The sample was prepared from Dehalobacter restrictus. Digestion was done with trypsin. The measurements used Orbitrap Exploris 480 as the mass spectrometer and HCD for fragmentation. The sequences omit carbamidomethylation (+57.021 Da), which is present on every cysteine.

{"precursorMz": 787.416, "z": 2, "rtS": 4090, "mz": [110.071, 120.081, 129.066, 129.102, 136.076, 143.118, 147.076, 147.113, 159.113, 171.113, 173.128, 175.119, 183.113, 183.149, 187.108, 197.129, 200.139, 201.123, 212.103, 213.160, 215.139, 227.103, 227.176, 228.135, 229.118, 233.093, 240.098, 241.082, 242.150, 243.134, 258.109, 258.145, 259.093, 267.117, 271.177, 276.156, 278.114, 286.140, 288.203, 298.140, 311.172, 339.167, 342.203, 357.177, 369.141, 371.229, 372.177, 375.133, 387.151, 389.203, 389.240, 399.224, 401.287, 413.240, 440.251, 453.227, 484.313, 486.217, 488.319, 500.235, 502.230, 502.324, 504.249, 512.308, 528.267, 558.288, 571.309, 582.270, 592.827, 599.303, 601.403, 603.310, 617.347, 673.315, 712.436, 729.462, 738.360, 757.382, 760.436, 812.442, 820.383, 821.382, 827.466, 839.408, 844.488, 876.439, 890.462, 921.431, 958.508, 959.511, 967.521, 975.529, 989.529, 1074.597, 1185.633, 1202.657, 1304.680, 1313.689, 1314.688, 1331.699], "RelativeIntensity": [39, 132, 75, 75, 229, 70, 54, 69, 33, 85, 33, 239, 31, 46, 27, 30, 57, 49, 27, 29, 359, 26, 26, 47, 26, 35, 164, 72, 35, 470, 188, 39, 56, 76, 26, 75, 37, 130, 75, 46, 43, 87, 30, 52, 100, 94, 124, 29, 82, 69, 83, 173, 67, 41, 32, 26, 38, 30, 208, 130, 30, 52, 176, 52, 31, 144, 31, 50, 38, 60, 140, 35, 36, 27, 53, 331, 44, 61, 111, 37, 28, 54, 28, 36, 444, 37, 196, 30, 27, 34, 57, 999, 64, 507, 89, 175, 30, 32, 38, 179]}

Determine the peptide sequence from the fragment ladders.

Taking the precursor at m/z 787.416 with its charge of 2+, we get a neutral mass of 1572.817 Da.

The y series is read from the C-terminus and starts from water plus a proton (19.018):
y1 175.119: +156.101 = R
y2 288.203: +113.084 = L/I
y3 401.287: +113.084 = L/I
y4 488.319: +87.032 = S
y5 601.403: +113.084 = L/I
y6 729.462: +128.059 = Q
y7 844.488: +115.026 = D
y8 975.529: +131.041 = M
y9 1074.597: +99.068 = V
y10 1202.657: +128.060 = Q
y11 1331.699: +129.042 = E
From: last y ion; to: whole peptide (MH+); difference: 242.13 = possibly E + L/I, or K + N

The b ions, taken from the N-terminus, build up from a proton (1.007):
b2 243.134: +242.127 = possibly E + L/I, or K + N
b3 372.177: +129.043 = E
b4 500.235: +128.058 = Q
b5 599.303: +99.068 = V

These singly charged ions give only part of the sequence: (242.127 Da)EQVMDQLSLLR. Any L could be I.

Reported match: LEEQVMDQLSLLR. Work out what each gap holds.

242.127: LE, 242.127 by calculation
The whole peptide comes to 1572.818 Da, against 1572.817 measured.

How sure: 99%
Annotation: 173.128 [LS-CO internal]; 175.119 [y1]; 183.113 [LS-H2O internal]; 200.139 [QV-CO internal]; 201.123 [LS internal]; 215.139 [a2]; 227.176 [LL internal]; 228.135 [QV internal]; 240.098 [EQ-H2O internal]; 241.082 [EE-H2O internal]; 242.150 [QL internal]; 243.134 [b2]; 258.109 [EQ internal]; 259.093 [EE internal]; 271.177 [y2-NH3]; 288.203 [y2]; 339.167 [EQV-H2O internal]; 357.177 [EQV internal]; 369.141 [EEQ-H2O internal]; 372.177 [b3]; 375.133 [MDQ internal]; 387.151 [EEQ internal]; 401.287 [y3]; 486.217 [EEQV internal]; 488.319 [y4]; 500.235 [b4]; 571.309 [a5]; 592.827 [y10-H2O²⁺]; 599.303 [b5]; 601.403 [y5]; 712.436 [y6-NH3]; 729.462 [y6]; 827.466 [y7-NH3]; 844.488 [y7]; 958.508 [y8-NH3]; 975.529 [y8]; 1074.597 [y9]; 1185.633 [y10-NH3]; 1202.657 [y10]; 1313.689 [y11-H2O]; 1314.688 [y11-H2O isotope]; 1331.699 [y11]